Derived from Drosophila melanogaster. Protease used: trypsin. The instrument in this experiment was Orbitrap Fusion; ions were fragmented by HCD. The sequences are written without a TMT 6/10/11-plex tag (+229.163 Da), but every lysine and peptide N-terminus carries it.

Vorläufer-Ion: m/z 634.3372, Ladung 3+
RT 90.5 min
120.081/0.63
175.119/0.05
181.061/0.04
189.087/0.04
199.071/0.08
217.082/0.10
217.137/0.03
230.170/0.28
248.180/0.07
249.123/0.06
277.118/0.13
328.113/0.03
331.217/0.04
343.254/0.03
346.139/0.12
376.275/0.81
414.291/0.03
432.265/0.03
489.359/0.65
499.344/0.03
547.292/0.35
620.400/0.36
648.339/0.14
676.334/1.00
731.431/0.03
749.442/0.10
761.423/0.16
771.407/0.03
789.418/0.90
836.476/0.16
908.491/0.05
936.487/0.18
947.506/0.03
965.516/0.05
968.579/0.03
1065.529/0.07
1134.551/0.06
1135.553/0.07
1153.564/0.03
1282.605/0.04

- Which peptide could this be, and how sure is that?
  TTDEIFESEMLK
Match confidence: 99%
Alternatives: none found

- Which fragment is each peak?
  376.275	y1
489.359	y2
620.400	y3
749.442	y4
836.476	y5
965.516	y6
331.217	b1
432.265	b2
547.292	b3
676.334	b4
789.418	b5
936.487	b6
1065.529	b7
731.431	y4-H2O
947.506	y6-H2O
771.407	b5-H2O
1134.551	b8-H2O
648.339	a4
761.423	a5
908.491	a6
189.087	int(TD-CO)
199.071	int(TD-H2O)
217.082	int(TD)
249.123	int(FE-CO)
277.118	int(FE)
120.081	imm(F)
230.170	tag ion
1135.553	b8-H2O iso1

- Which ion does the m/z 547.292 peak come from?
  At m/z 547.292: b3, corresponding to the first 3 residues (TTD), charge 1+.